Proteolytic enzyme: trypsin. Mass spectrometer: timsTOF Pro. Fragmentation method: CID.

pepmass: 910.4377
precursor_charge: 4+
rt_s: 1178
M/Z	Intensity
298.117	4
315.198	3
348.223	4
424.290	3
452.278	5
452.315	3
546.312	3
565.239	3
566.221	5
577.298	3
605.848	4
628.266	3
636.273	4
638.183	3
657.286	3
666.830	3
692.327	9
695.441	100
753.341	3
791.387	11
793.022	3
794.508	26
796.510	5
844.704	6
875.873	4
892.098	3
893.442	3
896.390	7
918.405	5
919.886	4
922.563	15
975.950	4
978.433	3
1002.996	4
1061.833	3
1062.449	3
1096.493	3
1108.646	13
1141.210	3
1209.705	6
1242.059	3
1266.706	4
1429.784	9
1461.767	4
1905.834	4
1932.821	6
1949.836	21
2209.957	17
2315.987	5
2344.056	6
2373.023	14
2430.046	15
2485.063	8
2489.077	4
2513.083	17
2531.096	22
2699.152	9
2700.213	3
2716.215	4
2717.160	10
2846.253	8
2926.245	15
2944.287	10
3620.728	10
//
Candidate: LSYGGVDVSDKFDYAW(diox)NPYYGTWQVPGIALPK
Estimated confidence: 35%
Neutral mass: 3637.722 Da
Peak identities:
y7++ 348.22
y10-NH3++ 546.31
b6 577.30
b7 692.33
y7 695.44
b8 791.39
y8 794.51
b16++ 918.41
y9 922.56
y17-NH3++ 1003.00
b19-H2O++ 1096.49
y10 1108.65
y11 1209.71
y12 1266.71
y13 1429.78
b17-NH3 1932.82
b17 1949.84
b19 2209.96
b20 2373.02
b21 2430.05
b22-H2O 2513.08
b22 2531.10
b23-H2O 2699.15
b23 2717.16
b25-H2O 2926.25
b25 2944.29